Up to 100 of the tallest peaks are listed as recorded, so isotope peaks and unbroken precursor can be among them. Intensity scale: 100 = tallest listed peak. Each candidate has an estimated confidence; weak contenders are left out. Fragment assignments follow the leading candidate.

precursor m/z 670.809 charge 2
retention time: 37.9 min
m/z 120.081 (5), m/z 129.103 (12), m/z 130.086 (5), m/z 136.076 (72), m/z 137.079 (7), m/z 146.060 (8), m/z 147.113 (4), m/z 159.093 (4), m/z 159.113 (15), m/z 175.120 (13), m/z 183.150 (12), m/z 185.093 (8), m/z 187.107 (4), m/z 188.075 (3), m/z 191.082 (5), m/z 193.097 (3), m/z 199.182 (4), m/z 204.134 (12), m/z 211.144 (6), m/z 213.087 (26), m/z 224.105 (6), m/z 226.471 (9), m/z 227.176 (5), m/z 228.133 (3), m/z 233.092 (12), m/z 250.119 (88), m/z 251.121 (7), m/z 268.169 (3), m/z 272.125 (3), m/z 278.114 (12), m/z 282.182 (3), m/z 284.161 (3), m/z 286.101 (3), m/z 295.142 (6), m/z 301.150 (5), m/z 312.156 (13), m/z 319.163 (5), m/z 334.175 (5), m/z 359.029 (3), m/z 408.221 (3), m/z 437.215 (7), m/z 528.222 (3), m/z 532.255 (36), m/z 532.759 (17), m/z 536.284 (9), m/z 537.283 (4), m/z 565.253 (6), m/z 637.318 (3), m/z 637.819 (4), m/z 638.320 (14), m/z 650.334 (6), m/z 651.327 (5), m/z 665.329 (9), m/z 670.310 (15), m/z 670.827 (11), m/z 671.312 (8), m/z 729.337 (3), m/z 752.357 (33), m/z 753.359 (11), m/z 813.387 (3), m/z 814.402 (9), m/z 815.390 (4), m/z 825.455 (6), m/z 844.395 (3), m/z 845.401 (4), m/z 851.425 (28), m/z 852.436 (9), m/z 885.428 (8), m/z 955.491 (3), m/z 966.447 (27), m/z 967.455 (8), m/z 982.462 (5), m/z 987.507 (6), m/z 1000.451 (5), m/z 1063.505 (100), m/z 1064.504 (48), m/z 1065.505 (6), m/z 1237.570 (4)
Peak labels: 175.120 [y1 +R], 437.215 [y3 +FD], 536.284 [y4 +V], 665.329 [y5 +E], 752.357 [y6 +S], 851.425 [y7 +V], 966.447 [y8 +D], 1063.505 [y9 +P], 532.255 [y9²⁺], 278.114 [b2 +NY], 250.119 [a2], 159.113 [int VS-CO], 185.093 [int PD-CO], 187.107 [int VS], 213.087 [int PD], 312.156 [int PDV], 120.081 [immonium F], 136.076 [immonium Y], 137.079 [immonium Y M+1], 251.121 [a2 M+1], 532.759 [y9²⁺ M+1], 537.283 [y4 M+1], 753.359 [y6 M+1], 852.436 [y7 M+1], 967.455 [y8 M+1], 1064.504 [y9 M+1], 1065.505 [y9 M+2]
Hits:
#1 NYPDVSEVFDR, 99%
Chemical formula: C59H85N15O21
Order not fixed by the main ion series: N1-Y2, F9-D10

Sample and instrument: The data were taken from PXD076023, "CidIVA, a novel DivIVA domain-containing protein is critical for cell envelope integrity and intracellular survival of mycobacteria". Experimental condition: organism: Mycobacterium smegmatis; material: cell lysate immunoprecipitate; treatment: anti-FLAG pull-down; time: 12 h growth. Proteins were cut into peptides with trypsin. Mass spectrometer orbitrap, fragmentation HCD.